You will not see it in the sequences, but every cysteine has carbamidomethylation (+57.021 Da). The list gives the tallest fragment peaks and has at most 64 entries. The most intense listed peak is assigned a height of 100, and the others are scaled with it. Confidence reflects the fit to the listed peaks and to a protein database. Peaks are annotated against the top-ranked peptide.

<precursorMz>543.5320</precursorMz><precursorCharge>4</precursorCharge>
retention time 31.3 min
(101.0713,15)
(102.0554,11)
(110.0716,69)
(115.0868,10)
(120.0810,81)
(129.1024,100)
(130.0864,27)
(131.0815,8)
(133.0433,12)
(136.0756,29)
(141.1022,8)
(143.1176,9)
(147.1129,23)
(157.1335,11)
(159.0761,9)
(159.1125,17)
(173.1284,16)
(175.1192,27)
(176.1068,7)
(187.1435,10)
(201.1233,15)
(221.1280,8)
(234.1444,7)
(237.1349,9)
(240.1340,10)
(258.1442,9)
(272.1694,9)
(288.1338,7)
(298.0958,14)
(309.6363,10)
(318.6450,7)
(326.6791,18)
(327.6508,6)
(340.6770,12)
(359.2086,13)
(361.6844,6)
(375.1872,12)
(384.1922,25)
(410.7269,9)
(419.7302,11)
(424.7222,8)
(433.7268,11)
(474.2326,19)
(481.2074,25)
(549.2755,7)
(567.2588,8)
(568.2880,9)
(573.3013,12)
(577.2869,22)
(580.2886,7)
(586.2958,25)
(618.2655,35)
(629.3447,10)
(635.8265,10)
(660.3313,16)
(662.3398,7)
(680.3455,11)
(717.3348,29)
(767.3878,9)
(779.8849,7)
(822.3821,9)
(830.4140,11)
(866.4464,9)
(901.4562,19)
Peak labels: 102.0554 immonium E | 110.0716 immonium H | 120.0810 immonium F | 129.1024 y(1)-18 | 130.0864 y(1)-17 | 131.0815 TG-28 internal | 133.0433 immonium C(cam) | 147.1129 y(1) | 159.0761 TG internal | 173.1284 a(2) | 201.1233 b(2) | 234.1444 y(2) | 237.1349 VH internal | 240.1340 b(3)-18 | 258.1442 b(3) | 298.0958 HC internal | 309.6363 y(5)(2+) | 340.6770 b(6)(2+) | 375.1872 b(7)-18(2+) | 384.1922 b(7)(2+) | 424.7222 b(8)-18(2+) | 433.7268 b(8)(2+) | 481.2074 y(4) | 549.2755 b(10)-17(2+) | 577.2869 b(11)-18(2+) | 586.2958 b(11)(2+) | 618.2655 y(5) | 635.8265 b(12)(2+) | 662.3398 b(6)-18 | 680.3455 b(6) | 717.3348 y(6) | 830.4140 y(7) | 866.4464 b(8) | 901.4562 y(8)
Ranked matches:
- LSGREHSVFTGVAIVHCSSK - 99%
Modifications: only the fixed ones | Elemental formula: C93H151N29O29S | Monoisotopic mass: 2170.0953 Da | Bonds covered: 13 of 19 | Protein: Probable bifunctional dTTP/UTP pyrophosphatase/methyltransferase protein (ASMTL, O95671) | Protein positions: 114-133 | Stretches of unproven order: L1-S2, R4-H6, F9-G11, C17-S18

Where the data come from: The analysed material came from Homo sapiens. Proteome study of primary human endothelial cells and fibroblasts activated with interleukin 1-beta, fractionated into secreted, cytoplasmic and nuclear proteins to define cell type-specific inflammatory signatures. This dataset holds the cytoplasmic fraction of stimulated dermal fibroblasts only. The sample: material: primary fibroblasts; treatment: interleukin 1-beta; extract: cytoplasmic fraction; method: Q Exactive, data-dependent, label-free. Cleaved with trypsin. Spectra were acquired by HCD fragmentation.